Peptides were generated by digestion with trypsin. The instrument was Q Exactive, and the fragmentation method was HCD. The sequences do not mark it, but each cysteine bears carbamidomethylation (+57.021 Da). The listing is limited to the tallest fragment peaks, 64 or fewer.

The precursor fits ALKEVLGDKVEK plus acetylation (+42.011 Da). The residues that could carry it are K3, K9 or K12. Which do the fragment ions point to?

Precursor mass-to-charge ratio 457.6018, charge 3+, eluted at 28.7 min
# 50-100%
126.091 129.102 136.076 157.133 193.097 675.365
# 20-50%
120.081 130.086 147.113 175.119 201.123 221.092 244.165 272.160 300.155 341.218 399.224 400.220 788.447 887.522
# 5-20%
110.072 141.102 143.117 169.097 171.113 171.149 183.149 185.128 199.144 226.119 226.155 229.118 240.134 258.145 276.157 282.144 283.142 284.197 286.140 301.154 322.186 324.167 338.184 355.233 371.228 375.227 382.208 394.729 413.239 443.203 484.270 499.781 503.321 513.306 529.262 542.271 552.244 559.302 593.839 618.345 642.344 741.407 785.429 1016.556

The position is K3, as in ALK[Acetyl]EVLGDKVEK. Agreement with y6+ at 675.365, y7+ at 788.447 and y8+ at 887.522 is found for K3 but not for K9. K3 accounts for y1+ at 147.113, y6+ at 675.365 and y7+ at 788.447, which K12 cannot do.

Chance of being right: 90%
What each peak is:
126.09 K(ac)-NH3 immonium
129.10 y1-H2O+
130.09 y1-NH3+
143.12 K(ac) immonium
147.11 y1+
157.13 a2+
185.13 b2+
258.15 y2-H2O+
276.16 y2+
286.14 internal-LGD
338.18 y6++
355.23 b3+
375.23 y3+
394.73 y7++
399.22 internal-K[Acetyl]EV
400.22 internal-GDKV
413.24 internal-LK[Acetyl]E
484.27 b4+
499.78 y9-H2O++
503.32 y4+
593.84 y10++
618.35 y5+
675.37 y6+
788.45 y7+
887.52 y8+
1016.56 y9+